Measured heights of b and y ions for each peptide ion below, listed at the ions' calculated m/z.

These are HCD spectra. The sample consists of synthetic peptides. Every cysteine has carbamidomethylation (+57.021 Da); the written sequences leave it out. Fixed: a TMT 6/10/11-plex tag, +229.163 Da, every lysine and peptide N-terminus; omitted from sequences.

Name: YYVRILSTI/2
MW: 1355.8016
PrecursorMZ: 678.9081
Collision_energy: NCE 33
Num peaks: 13
132.102 31 y1
233.150 79 y2
320.182 22 y3
393.234 87 b1
406.237 85 b4++
462.779 24 b5++
519.321 66 b6++
556.297 69 b2
562.837 59 b7++
655.365 47 b3
801.519 32 y7
964.583 100 y8
1124.667 19 b7

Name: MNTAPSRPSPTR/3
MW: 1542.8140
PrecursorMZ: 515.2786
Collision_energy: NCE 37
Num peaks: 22
175.119 68 y1
276.167 1 y2
279.156 8 y5++
357.206 5 y6++
361.211 16 b1
373.219 12 y3
449.249 11 y8++
460.251 6 y4
475.254 32 b2
484.767 10 y9++
494.266 37 b7++
535.291 6 y10++
542.792 2 b8++
557.304 100 y5
576.301 75 b3
586.308 23 b9++
592.313 21 y11++
634.835 3 b10++
647.338 64 b4
685.358 38 b11++
831.423 7 b6
897.490 3 y8

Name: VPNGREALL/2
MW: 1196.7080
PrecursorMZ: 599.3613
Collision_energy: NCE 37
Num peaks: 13
132.102 3 y1
245.186 5 y2
329.239 65 b1
377.232 10 b5++
435.246 2 y8++
441.753 5 b6++
477.272 6 b7++
533.814 10 b8++
540.334 5 b3
597.356 2 b4
658.388 4 y6
772.431 3 y7
869.484 100 y8

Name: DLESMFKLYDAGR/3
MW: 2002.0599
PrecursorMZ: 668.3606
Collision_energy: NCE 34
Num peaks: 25
175.119 13 y1
232.140 2 y2
303.178 100 y3
345.197 13 b1
418.204 4 y4
458.281 4 b2
526.309 2 y7++
581.268 5 y5
587.324 10 b3
599.843 3 y8++
655.365 30 b7++
665.363 3 y9++
674.356 5 b4
694.352 5 y6
708.879 13 y10++
711.907 17 b8++
773.400 5 y11++
793.439 9 b9++
805.396 4 b5
829.942 14 y12++
850.952 100 b10++
886.471 5 b11++
914.981 11 b12++
952.465 2 b6
1051.610 1 y7

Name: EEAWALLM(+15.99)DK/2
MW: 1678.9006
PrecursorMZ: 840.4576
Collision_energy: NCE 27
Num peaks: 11
359.213 14 b1
376.276 100 y1
488.255 29 b2
559.292 29 b3
638.338 14 y3
745.372 29 b4
751.422 14 y4
816.409 29 b5
864.506 14 y5
929.493 29 b6
1304.639 14 b9

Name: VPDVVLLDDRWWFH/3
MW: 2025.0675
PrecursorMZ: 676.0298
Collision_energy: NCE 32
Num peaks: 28
156.077 100 y1
303.145 26 y2
329.239 31 b1
416.206 12 y5++
473.720 19 y6++
489.224 4 y3
531.233 2 y7++
541.318 28 b3
587.775 5 y8++
640.387 42 b4
644.317 8 y9++
675.304 2 y4
693.851 2 y10++
739.455 36 b5
743.385 2 y11++
769.432 15 b11++
831.405 2 y5
849.425 10 y13++
852.539 11 b6
862.472 45 b12++
936.006 70 b13++
946.432 6 y6
965.623 1 b7
1061.459 14 y7
1080.650 9 b8
1174.543 13 y8
1195.677 4 b9
1287.627 9 y9

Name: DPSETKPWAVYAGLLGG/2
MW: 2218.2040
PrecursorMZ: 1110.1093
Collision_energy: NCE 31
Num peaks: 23
246.145 4 y3
345.197 42 b1
487.287 1 y6
529.282 1 b3
650.351 3 y7
658.325 6 b4
700.385 10 b8++
735.903 34 b9++
759.372 4 b5
785.438 58 b10++
866.969 49 b11++
902.488 49 b12++
930.998 100 b13++
987.540 91 b14++
1044.083 43 b15++
1072.593 13 b16++
1103.588 2 y11
1116.630 13 b6
1399.762 2 b8
1470.799 3 b9
1569.868 4 b10
1732.931 2 b11
1875.021 2 y16

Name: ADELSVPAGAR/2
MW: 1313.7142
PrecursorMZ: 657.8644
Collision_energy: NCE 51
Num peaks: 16
175.119 62 y1
246.156 6 y2
301.207 19 b1
303.178 7 y3
374.215 4 y4
416.234 85 b2
471.267 24 y5
545.277 100 b3
570.336 5 y6
657.368 8 y7
658.361 38 b4
745.393 27 b5
770.452 5 y8
844.461 2 b6
899.495 7 y9
1014.521 1 y10

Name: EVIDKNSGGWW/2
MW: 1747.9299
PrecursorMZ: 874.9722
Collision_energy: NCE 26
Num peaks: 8
359.213 12 b1
622.866 12 b7++
651.377 12 b8++
679.888 25 b9++
686.392 50 b4
772.927 100 b10++
1063.552 38 y7
1390.732 12 y10

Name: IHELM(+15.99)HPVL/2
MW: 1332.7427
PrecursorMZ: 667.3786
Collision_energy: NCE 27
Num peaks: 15
231.170 4 y2
328.223 85 y3
343.254 9 b1
435.241 13 b5++
465.282 13 y4
480.313 4 b2
503.771 60 b6++
552.297 19 b7++
601.831 100 b8++
609.356 13 b3
722.440 11 b4
725.401 4 y6
869.475 30 b5
991.503 4 y8
1006.534 55 b6

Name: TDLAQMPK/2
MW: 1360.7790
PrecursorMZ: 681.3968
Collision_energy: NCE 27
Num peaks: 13
331.218 15 b1
376.276 26 y1
446.245 81 b2
473.328 100 y2
559.329 24 b3
604.369 31 y3
630.366 22 b4
732.428 13 y4
758.425 40 b5
803.465 28 y5
889.465 52 b6
916.549 28 y6
1031.576 7 y7

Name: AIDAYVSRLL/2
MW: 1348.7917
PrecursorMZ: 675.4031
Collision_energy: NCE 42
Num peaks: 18
132.102 3 y1
245.186 12 y2
301.207 69 b1
401.287 8 y3
414.291 23 b2
488.319 10 y4
529.318 100 b3
553.314 31 b8++
587.388 8 y5
600.355 94 b4
609.856 4 b9++
750.451 8 y6
763.419 87 b5
821.488 85 y7
862.487 19 b6
936.515 19 y8
949.519 9 b7
1049.599 11 y9

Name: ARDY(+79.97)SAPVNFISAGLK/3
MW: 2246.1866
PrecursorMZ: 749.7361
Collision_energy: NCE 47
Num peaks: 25
229.158 5 b2++
286.671 32 b3++
301.207 10 b1
376.276 100 y1
408.186 17 b4++
451.702 51 b5++
457.308 13 b2
487.221 87 b6++
489.360 22 y2
535.747 46 b7++
546.381 65 y3
572.335 16 b3
585.281 21 b8++
617.418 31 y4
642.303 42 b9++
704.450 67 y5
715.837 2 b10++
815.365 3 b4
817.534 11 y6
902.397 12 b5
964.603 2 y7
973.434 39 b6
1070.487 2 b7
1169.555 4 b8
1283.598 8 b9

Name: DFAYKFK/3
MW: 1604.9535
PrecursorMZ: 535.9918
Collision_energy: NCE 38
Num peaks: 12
345.197 100 b1
376.276 94 y1
440.805 13 y3++
492.266 27 b2
522.336 64 y4++
523.344 70 y2
542.316 32 b5++
557.855 32 y5++
563.303 43 b3
615.850 13 b6++
631.389 96 y6++
880.602 9 y3